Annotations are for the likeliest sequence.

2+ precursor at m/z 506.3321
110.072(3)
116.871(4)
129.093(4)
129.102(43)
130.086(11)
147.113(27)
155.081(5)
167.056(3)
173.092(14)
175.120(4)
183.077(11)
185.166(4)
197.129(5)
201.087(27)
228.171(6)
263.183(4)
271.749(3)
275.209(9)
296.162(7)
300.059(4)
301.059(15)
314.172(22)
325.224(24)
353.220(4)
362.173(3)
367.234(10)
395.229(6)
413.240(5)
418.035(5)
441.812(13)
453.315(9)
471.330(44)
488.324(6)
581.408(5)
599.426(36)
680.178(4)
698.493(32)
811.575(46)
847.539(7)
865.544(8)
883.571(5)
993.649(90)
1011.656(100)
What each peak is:
147.113: y1
275.209: y2
471.330: y4
599.426: y5
698.493: y6
811.575: y7
441.812: y8^2
201.087: b2
314.172: b3
413.240: b4
865.544: b8
129.102: y1-H2O
130.086: y1-NH3
183.077: b2-H2O
296.162: b3-H2O
395.229: b4-H2O
847.539: b8-H2O
173.092: a2
1011.656: precursor
197.129: int(PV)
228.171: int(VK)
325.224: int(VKP)
Proposed peptide: EALVKPVKK (99%)
Elemental formula: C47H86N12O12
Theoretical neutral mass: 1010.6488 Da
Intensity explained: 72%
Backbone bonds with an ion: 7 of 8
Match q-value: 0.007
Precursor neutral mass: 1010.650 Da

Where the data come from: Sample species: Drosophila melanogaster. Recorded for this sample: strain: S2 cell line; material: cells; extract: anti-HA immunoprecipitate, in-gel digest. For digestion, trypsin was used. Measured on Orbitrap Fusion Lumos. Processing: isotope clusters collapsed and converted to charge 1; other peaks left as measured.